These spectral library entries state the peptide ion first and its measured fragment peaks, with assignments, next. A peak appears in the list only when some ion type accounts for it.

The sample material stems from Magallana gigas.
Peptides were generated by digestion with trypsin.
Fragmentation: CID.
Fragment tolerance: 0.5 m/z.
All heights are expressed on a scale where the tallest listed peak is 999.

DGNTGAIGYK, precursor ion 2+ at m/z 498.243
367.32 56 y3
388.26 42 b4
389.35 12 b4 M+1
480.48 283 y4
481.45 57 y4 M+1
489.21 999 p-H2O(2+)
608.43 85 y6
611.32 24 b7-H2O
612.36 26 b7-NH3
709.42 66 y7
Match probability: 99%

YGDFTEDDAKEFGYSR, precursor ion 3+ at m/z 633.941
336.16 125 b3
455.27 90 a4
479.44 282 y8(2+)
482.37 144 y4
536.97 113 y9(2+)
584.42 30 b5
594.50 153 y10(2+)
659.10 302 y11(2+)
709.59 859 y12(2+)
713.53 29 b6
758.55 96 y6
759.52 23 y6 M+1
774.07 93 y13-H2O(2+)
783.10 599 y13(2+)
828.32 34 b7
831.65 121 y14-H2O(2+)
840.69 999 y14(2+)
869.16 742 y15(2+)
943.33 81 b8
Match probability: 99%

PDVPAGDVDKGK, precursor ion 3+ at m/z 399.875
204.16 49 y2
213.26 180 b2
273.72 200 y5(2+)
312.20 185 b3
331.35 169 y6(2+)
359.68 127 y7(2+)
381.37 267 a4
391.42 290 b4-H2O
392.31 39 b4-H2O M+1
409.29 58 b4
434.99 179 y9-H2O(2+)
444.01 999 y9(2+)
447.38 245 y4
448.46 63 y4 M+1
480.34 75 b5
481.49 28 b5 M+1
493.53 536 y10(2+)
546.45 95 y5
550.80 144 y11(2+)
652.27 272 b7
653.41 74 b7 M+1
718.44 41 y7
866.40 57 b9
Match probability: 99%

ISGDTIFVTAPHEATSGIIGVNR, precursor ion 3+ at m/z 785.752
373.25 57 b4
445.34 189 y4
446.36 58 y4 M+1
474.23 85 b5
558.46 191 y5
559.50 39 y5 M+1
569.25 99 b6-H2O
587.31 159 b6
627.65 187 y12(2+)
671.54 69 y6
672.59 37 y6 M+1
676.16 569 y13(2+)
711.62 847 y14(2+)
728.47 104 y7
734.37 70 b7
761.91 500 y15(2+)
811.73 479 y16(2+)
815.50 99 y8
885.04 999 y17(2+)
899.44 91 b18(2+) or y9-NH3
916.56 170 y9
917.56 72 y9 M+1
941.88 388 y18(2+)
947.28 115 b19-H2O(2+)
956.25 208 b19(2+)
984.66 73 b20(2+)
987.38 102 y10 or b10-H2O
992.31 393 y19(2+)
1005.56 75 b10
1006.51 43 b10 M+1
1078.00 407 y21(2+)
1112.81 135 y22-H2O(2+)
1121.82 410 y22(2+)
Match probability: 99%

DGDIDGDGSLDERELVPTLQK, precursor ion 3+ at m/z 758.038
288.13 155 b3
401.10 56 b4
516.22 65 b5
555.28 22 b6-H2O
586.42 211 y5
587.44 58 y5 M+1
607.12 135 y10(2+)
664.65 102 y11(2+)
685.39 78 y6
686.55 21 y6 M+1
688.15 45 b7
727.31 25 b8-H2O
793.18 273 y14(2+)
814.36 24 b9-H2O
835.07 99 b16-H2O(2+)
844.08 180 b16(2+)
850.76 116 y15(2+)
879.01 351 y16(2+)
927.73 158 y8 or y17-H2O(2+)
936.55 999 y17(2+)
993.32 400 y18(2+)
1060.37 34 b11
1061.45 14 b11 M+1
Match probability: 99%